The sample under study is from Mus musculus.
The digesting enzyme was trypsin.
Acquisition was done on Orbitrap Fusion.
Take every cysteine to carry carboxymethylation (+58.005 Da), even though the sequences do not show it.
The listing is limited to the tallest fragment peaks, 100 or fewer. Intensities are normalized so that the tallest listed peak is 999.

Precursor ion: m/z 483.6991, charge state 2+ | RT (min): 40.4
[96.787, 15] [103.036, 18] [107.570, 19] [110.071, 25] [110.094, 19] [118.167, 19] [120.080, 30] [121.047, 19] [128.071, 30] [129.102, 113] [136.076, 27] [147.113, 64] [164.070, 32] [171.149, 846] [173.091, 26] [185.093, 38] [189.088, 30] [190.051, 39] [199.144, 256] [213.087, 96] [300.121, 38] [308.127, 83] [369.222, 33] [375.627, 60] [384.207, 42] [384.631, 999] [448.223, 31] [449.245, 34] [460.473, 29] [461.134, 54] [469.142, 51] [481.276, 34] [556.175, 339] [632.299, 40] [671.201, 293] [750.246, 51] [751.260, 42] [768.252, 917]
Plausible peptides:
- VVPDSCCK 99%
Chemical formula: C38H63N9O16S2
Mass error: +0.2 ppm
Matched intensity: 87%
Backbone bonds with an ion: 6 of 7
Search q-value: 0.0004
Protein: CD151 antigen (Cd151, O35566)
Protein positions: 179-186
Observed mass: 965.384 Da
Order not shown by the fragments: none
Assigned peaks:
384.631  y6++
768.252  y6
171.149  a2
556.175  y4
671.201  y5
199.144  b2
129.102  y1-H2O
213.087  int. PD
308.127  y2
147.113  y1
375.627  y6-H2O++
461.134  int. PDSC
750.246  y6-H2O
469.142  y3
300.121  int. PDS
185.093  int. PD-CO